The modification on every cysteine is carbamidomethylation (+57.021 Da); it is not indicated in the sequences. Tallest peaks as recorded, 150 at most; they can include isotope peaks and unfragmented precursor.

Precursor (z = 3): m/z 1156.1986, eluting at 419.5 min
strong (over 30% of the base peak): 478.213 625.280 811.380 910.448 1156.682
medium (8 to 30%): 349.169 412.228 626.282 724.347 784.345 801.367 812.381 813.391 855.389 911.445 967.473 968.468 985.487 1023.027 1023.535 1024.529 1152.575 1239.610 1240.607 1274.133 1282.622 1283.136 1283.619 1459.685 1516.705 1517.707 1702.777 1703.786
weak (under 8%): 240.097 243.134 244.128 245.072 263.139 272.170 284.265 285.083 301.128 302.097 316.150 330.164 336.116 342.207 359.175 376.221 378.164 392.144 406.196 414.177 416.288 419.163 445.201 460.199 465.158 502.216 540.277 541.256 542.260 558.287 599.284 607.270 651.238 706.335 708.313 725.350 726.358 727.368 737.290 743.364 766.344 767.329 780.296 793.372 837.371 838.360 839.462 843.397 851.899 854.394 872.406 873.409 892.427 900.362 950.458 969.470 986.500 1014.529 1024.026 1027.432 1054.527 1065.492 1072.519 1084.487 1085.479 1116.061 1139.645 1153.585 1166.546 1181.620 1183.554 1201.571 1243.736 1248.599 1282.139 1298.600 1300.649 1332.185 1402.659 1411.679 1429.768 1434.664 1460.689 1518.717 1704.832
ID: TAASNLNEAISEVYDGEWGGYSELVSVFEDSK
How sure: 99%
Also possible: none found
PTMs: none
Elemental formula: C152H224N36O57
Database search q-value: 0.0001
Order taken from the database: T1-A3, S4-N5, N7-E8, Y14-E17, D30-K32
Interpreted peaks:
243.134: int(EL)
244.128: b3+
263.139: int(VY)
301.128: int(WGG)
302.097: int(DGE)
316.150: int(SEV)
330.164: int(ISE)
336.116: int(YDG)
349.169: y3+
378.164: int(VYD)
392.144: int(FED)
406.196: y7++
445.201: b5+
460.199: y4-H2O+
465.158: int(YDGE)
478.213: y4+
540.277: b6-H2O+
541.256: b6-NH3+
558.287: b6+
607.270: y5-H2O+
625.280: y5+
626.282: y5+ isotope
706.335: y6-H2O+
724.347: y6+
725.350: y6+ isotope
726.358: y6+ 2nd isotope
784.345: b8-NH3+
793.372: y7-H2O+
801.367: b8+
811.380: y7+
812.381: y7+ isotope
813.391: y7+ 2nd isotope
843.397: y15-NH3++
851.899: y15++
854.394: b9-H2O+
855.389: b9-NH3+
872.406: b9+
873.409: b9+ isotope
892.427: y8-H2O+
910.448: y8+
911.445: y8+ isotope
967.473: b10-H2O+
968.468: b10-NH3+
969.470: b10-NH3+ isotope
985.487: b10+
1023.535: y9+
1024.529: y9+ isotope
1054.527: b11-H2O+
1072.519: b11+
1152.575: y10+
1153.585: y10+ isotope
1183.554: b12-H2O+
1201.571: b12+
1239.610: y11+
1240.607: y11+ isotope
1282.622: b13-H2O+
1283.619: b13-H2O+ isotope
1300.649: b13+
1402.659: y12+
1459.685: y13+
1460.689: y13+ isotope
1516.705: y14+
1517.707: y14+ isotope
1518.717: y14+ 2nd isotope
1702.777: y15+
1703.786: y15+ isotope

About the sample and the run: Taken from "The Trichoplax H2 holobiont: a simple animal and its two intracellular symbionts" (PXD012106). Biological source: Trichoplax sp. H2. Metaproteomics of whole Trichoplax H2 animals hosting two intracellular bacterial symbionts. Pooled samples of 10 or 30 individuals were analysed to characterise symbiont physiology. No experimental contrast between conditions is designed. Recorded for this sample: material: whole animals. enzyme=trypsin. Acquired on Q Exactive with HCD.